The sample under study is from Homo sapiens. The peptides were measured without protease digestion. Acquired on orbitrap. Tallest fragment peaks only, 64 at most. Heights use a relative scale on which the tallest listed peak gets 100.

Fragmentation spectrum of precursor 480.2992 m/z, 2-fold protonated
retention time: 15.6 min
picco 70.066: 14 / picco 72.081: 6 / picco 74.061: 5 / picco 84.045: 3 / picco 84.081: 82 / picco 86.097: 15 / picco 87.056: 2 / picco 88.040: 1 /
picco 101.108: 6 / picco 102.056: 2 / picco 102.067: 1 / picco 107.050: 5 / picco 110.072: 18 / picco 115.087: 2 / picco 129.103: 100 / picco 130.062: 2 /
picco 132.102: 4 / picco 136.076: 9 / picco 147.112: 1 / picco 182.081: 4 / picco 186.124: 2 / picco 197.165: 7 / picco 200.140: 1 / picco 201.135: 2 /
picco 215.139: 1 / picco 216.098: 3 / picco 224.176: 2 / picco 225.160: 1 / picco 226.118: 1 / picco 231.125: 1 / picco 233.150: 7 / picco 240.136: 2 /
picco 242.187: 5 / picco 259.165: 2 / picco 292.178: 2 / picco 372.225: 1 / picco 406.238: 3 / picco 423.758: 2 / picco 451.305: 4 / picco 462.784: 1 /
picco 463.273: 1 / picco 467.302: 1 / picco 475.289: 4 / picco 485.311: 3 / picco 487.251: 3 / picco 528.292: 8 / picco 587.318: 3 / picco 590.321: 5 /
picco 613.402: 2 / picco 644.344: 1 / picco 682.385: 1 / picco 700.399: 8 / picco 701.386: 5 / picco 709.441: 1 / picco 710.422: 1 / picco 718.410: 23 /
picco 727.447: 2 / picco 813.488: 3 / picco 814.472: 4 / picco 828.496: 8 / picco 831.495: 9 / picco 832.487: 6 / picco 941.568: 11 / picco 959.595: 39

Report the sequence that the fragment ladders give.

The precursor ion at m/z 480.2992 carries charge 2+, so its neutral mass is 958.584 Da.

The y-ion series, read from the C-terminus, with a start of 19.018 (water plus a proton):
y1 132.102: +113.084 = L/I
y2 233.150: +101.048 = T
y4 475.289: +242.139 = possibly E + L/I, or K + N
y5 590.321: +115.032 = D
y6 718.410: +128.089 = K
y7 831.495: +113.085 = L/I
From the last y ion to the intact peptide (MH+): 128.10 = K

We read the b series from the N-terminus, starting from a proton (1.007):
b2 242.187: +241.180 = possibly K + L/I
b4 485.311: +243.124 = possibly D + K, or R + S
b5 613.402: +128.091 = K
b6 727.447: +114.045 = N
b7 828.496: +101.049 = T
Whole peptide (MH+, less water) minus the last b ion: 113.08 = L/I

Peptide: KLKDKNTL | calculated mass: 958.581 Da. Note that the steps do not separate L from I.

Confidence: firm
Peaks accounted for:
- 74.061: imm T
- 84.081: imm K-NH3
- 86.097: imm L/I
- 87.056: imm N
- 88.040: imm D
- 101.108: a1
- 132.102: y1
- 215.139: y2-H2O
- 224.176: b2-H2O
- 225.160: b2-NH3
- 233.150: y2
- 242.187: b2
- 372.225: int. KDK
- 406.238: b7-NH3 2+
- 467.302: b4-H2O
- 475.289: y4
- 485.311: b4
- 590.321: y5
- 613.402: b5
- 700.399: y6-H2O
- 701.386: y6-NH3
- 709.441: b6-H2O
- 710.422: b6-NH3
- 718.410: y6
- 727.447: b6
- 813.488: y7-H2O
- 814.472: y7-NH3
- 828.496: b7
- 831.495: y7
- 959.595: p